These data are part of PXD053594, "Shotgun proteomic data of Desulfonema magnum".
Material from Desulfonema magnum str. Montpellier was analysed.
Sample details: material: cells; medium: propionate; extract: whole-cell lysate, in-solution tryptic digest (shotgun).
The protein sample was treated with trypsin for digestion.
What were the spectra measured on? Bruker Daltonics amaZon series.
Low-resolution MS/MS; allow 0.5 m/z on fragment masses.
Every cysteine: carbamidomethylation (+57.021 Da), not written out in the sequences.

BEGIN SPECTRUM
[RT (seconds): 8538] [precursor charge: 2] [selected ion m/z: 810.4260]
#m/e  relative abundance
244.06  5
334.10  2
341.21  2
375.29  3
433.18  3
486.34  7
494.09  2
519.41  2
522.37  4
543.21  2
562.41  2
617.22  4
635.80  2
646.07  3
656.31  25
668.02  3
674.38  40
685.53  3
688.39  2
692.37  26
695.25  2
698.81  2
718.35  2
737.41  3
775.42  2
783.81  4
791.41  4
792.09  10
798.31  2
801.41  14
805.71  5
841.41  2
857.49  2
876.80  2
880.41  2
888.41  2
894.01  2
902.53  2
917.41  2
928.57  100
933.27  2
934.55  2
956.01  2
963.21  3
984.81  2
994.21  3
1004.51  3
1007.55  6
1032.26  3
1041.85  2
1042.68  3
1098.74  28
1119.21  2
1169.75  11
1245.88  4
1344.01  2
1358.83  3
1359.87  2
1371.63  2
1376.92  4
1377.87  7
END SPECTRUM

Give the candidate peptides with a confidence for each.
YSTVAGIPITELMPK [very high, 99%]

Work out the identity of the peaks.
928.57 y8, 674.38 b7-H2O, 1098.74 y10, 692.37 b7, 801.41 p-H2O 2+, 1169.75 y11, 244.06 y2, 617.22 y5, 1245.88 b12, 522.37 b5, 1376.92 b13, 433.18 b4-H2O, 1358.83 b13-H2O, 685.53 y13 2+, 375.29 y3, 1041.85 y9, 902.53 b9, 1359.87 b13-H2O iso1